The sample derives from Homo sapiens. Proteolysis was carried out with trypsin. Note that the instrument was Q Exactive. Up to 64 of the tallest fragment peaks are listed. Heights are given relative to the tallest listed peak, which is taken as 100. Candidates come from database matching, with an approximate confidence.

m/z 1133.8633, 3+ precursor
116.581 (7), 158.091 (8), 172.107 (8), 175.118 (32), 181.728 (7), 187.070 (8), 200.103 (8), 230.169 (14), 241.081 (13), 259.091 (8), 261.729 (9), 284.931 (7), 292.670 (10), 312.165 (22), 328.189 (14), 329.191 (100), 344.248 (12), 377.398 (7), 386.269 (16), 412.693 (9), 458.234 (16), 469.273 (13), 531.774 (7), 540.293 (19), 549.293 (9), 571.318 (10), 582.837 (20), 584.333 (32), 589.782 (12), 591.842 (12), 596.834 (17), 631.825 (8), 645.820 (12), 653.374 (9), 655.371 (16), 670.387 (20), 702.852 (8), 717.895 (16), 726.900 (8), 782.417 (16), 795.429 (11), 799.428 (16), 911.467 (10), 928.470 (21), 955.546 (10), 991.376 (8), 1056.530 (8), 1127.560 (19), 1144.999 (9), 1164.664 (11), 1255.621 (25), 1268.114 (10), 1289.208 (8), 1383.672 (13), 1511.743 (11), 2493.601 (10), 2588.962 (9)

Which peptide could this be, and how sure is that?
[TMT6plex]-RES[Phospho]AAS[Phospho]GLGGLLEEEGAGAGAAQEEVLEPGR, probability 99%

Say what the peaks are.
y1-NH3 at 158.091 | int. AQ-CO at 172.107 | y1 at 175.118 | int. EG at 187.070 | int. AQ at 200.103 | intact tag at 230.169 | int. EE-H2O at 241.081 | int. EE at 259.091 | b3-H3PO4^2+ at 292.670 | y3-NH3 at 312.165 | b4-H3PO4^2+ at 328.189 | y3 at 329.191 | b1 at 386.269 | b5^2+ at 412.693 | y4 at 458.234 | y5 at 571.318 | b3-H3PO4 at 584.333 | b11-H3PO4^2+ at 645.820 | b4-H3PO4 at 655.371 | y6 at 670.387 | y7 at 799.428 | y8 at 928.470 | b6 at 991.376 | y9 at 1056.530 | y10 at 1127.560 | y12 at 1255.621 | y14 at 1383.672 | y16 at 1511.743

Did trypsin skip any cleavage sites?
1, after R1.

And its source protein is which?
182 kDa tankyrase-1-binding protein (TNKS1BP1, Q9C0C2), residues 1471 to 1501.

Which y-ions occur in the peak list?
y1, y3, y4, y5, y6, y7, y8, y9, y10, y12, y14 and y16.